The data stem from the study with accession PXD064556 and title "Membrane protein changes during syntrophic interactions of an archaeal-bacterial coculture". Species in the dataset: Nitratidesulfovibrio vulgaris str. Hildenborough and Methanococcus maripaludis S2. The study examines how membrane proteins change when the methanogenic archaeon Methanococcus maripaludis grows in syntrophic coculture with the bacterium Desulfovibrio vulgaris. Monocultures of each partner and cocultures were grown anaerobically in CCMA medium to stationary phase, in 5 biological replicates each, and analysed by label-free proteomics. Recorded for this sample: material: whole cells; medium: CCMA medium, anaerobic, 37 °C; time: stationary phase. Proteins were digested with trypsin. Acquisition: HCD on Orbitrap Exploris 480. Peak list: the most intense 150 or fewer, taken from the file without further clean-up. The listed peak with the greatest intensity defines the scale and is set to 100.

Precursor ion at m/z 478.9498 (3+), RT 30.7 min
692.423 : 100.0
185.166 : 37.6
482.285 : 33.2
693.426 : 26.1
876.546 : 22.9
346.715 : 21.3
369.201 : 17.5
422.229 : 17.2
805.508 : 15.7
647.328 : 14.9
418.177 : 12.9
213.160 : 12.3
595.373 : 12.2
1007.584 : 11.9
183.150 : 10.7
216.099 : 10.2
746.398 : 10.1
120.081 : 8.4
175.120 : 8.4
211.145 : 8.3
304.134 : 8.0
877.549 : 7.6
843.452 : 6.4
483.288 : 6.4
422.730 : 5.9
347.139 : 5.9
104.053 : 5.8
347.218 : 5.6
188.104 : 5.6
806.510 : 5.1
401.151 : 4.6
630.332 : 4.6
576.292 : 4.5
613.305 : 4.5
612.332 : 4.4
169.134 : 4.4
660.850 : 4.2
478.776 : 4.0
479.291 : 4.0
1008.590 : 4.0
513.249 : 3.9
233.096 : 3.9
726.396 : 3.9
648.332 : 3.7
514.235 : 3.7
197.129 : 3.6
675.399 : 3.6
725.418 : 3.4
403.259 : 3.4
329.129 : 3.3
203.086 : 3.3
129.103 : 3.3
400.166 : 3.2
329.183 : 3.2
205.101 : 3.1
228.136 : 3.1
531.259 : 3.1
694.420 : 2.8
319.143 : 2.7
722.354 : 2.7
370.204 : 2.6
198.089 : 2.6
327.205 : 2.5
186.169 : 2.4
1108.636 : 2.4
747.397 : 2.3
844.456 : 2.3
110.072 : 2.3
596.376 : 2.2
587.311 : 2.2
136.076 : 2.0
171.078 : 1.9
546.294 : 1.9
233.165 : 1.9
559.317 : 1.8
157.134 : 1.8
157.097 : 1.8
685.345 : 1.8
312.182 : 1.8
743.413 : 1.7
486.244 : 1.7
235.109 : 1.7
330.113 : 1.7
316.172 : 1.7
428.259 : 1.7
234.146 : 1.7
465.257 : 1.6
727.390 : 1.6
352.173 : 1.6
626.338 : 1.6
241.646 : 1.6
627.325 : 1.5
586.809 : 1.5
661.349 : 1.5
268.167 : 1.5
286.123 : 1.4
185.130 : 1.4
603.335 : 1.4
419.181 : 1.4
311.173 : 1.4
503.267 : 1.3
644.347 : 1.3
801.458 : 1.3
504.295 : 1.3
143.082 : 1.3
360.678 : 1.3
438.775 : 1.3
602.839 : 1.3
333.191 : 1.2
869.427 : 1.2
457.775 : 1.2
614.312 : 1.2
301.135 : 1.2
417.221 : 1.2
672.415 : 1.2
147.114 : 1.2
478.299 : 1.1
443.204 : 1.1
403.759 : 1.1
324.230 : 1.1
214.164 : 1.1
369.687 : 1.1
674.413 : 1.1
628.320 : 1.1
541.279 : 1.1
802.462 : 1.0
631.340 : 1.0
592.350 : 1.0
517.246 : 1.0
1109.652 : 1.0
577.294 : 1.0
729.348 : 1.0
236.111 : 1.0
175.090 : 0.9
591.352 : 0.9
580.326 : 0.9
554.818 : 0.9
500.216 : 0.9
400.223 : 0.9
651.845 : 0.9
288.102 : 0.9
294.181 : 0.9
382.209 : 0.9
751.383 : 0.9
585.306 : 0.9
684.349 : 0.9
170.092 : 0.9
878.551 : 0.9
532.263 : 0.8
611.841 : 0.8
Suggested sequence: VLNTMALPIIGHR
How sure: 0.99
Modified residues: none; Calculated monoisotopic mass: 1433.8177 Da; Precursor error: +6.9 ppm; Intensity explained: 71%; Protein match: Aspartate aminotransferase (aspC, Q6M080); Protein positions: 22-34; Protein's organism: Methanococcus maripaludis; Observed mass: 1433.828 Da; Order not shown by the fragments: V1-L2
Peak identities:
mz,ion
175.12,y1
312.18,y2
369.20,y3
482.29,y4
241.65,y4^2
595.37,y5
692.42,y6
346.72,y6^2
805.51,y7
403.26,y7^2
876.55,y8
438.78,y8^2
1007.58,y9
504.30,y9^2
1108.64,y10
554.82,y10^2
611.84,y11^2
213.16,b2
327.21,b3
630.33,b6
743.41,b7
352.17,y3-NH3
465.26,y4-NH3
675.40,y6-NH3
602.84,y11-H2O^2
603.34,y11-NH3^2
541.28,b5-H2O
613.31,b6-NH3
726.40,b7-NH3
185.17,a2
157.13,internal AL-CO
175.09,internal MA-CO
183.15,internal LP-CO
185.13,internal AL
188.10,internal NT-CO
198.09,internal NT-H2O
203.09,internal MA
205.10,internal TM-CO
211.15,internal LP
216.10,internal NT
228.14,internal LN
233.10,internal TM
286.12,internal TMA-H2O
304.13,internal TMA
311.17,internal LNT-H2O
316.17,internal MAL
324.23,internal LPI
329.13,internal NTM-H2O
329.18,internal LNT
347.14,internal NTM
417.22,internal TMAL
418.18,internal NTMA
104.05,imm M
110.07,imm H
186.17,a2+i
214.16,b2+i
347.22,y6^2+i
370.20,y3+i
403.76,y7^2+i
419.18,internal NTMA+i
483.29,y4+i
596.38,y5+i
614.31,b6-NH3+i
631.34,b6+i
693.43,y6+i
806.51,y7+i
877.55,y8+i
878.55,y8+2i
1008.59,y9+i